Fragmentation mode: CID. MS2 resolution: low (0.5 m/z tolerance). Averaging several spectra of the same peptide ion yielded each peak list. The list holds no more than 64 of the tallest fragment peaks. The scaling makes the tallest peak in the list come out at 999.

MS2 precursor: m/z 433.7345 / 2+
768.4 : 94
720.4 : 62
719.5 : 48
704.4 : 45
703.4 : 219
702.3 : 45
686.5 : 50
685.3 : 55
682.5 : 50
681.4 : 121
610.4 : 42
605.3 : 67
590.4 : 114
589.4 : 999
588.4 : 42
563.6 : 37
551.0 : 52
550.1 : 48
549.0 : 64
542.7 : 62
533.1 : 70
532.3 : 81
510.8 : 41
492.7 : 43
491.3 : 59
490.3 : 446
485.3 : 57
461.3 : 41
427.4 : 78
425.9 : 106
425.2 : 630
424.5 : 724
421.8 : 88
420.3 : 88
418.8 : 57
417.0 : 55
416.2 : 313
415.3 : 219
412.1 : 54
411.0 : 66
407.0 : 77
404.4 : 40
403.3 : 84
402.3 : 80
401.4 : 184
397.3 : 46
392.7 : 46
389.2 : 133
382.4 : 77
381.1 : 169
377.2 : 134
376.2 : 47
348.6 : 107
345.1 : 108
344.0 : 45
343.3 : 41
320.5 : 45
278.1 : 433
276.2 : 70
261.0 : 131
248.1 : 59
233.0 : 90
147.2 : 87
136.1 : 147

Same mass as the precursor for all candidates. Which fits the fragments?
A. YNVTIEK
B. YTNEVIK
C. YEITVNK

Answer: A

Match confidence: secure
Assignments:
m/z 147.2: y1
m/z 276.2: y2
m/z 389.2: y3
m/z 490.3: y4
m/z 589.4: y5
m/z 703.4: y6
m/z 278.1: b2
m/z 377.2: b3
m/z 720.4: b6
m/z 685.3: y6-H2O
m/z 261.0: b2-NH3
m/z 461.3: b4-NH3
m/z 702.3: b6-H2O
m/z 424.5: precursor-H2O++
m/z 491.3: y4 13C
m/z 590.4: y5 13C
m/z 704.4: y6 13C